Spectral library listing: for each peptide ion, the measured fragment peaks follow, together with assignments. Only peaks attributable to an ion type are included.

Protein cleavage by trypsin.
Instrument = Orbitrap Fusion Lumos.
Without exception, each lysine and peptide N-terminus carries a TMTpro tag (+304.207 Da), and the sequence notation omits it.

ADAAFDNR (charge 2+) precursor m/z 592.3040
272.14 16 y2-NH3
289.16 100 y2
305.21 15 intact tag
376.25 5 b1
387.16 2 y3-NH3
491.28 20 b2
562.31 10 b3
622.30 4 y5
633.35 22 b4
693.33 52 y6
780.42 6 b5
895.45 25 b6
Chance of being right: 0.99

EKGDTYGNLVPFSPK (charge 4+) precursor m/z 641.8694
136.08 6 Y immonium
217.13 14 int. PF-CO
245.13 9 int. PF
274.69 8 y2^2
305.21 3 intact tag
309.20 2 y3-H2O^2
314.15 1 int. PFS-H2O
318.21 3 y3^2
332.16 10 int. PFS
335.13 1 int. YGN
431.26 2 y5-H2O^2
433.78 2 b2^2
434.26 1 b1
440.27 8 y5^2
451.32 18 y1
519.81 17 b4^2
548.37 48 y2
561.32 5 b5-H2O^2
570.33 23 b5^2
635.40 23 y3
651.86 8 b6^2
680.37 25 b7^2
737.39 100 b8^2
793.94 30 b9^2
843.47 4 b10^2
861.52 2 y5-H2O
879.53 25 y5
Chance of being right: 0.99

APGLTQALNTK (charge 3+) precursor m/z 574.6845
305.21 27 intact tag
376.25 76 b1
451.32 82 y1
530.33 92 b3
552.37 43 y2
643.41 100 b4
648.40 26 y3-H2O
649.39 31 y3-NH3
666.41 56 y3
726.44 33 b5-H2O
744.46 28 b5
762.47 15 y4-NH3
779.50 30 y4
943.56 17 b7
Chance of being right: 0.99

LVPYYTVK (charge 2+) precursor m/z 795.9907
261.12 4 int. PY
305.21 20 intact tag
390.30 20 a1
418.30 100 b1
424.19 6 int. PYY
451.32 45 y1
489.37 15 a2
517.37 87 b2
525.23 4 int. PYYT
550.39 16 y2
651.44 26 y3
749.49 4 a4
777.48 11 b4
814.50 19 y4
940.55 8 b5
977.56 7 y5
1041.59 7 b6
1056.60 5 y6-H2O
1074.61 84 y6
1140.66 4 b7
1173.68 15 y7
Chance of being right: 0.99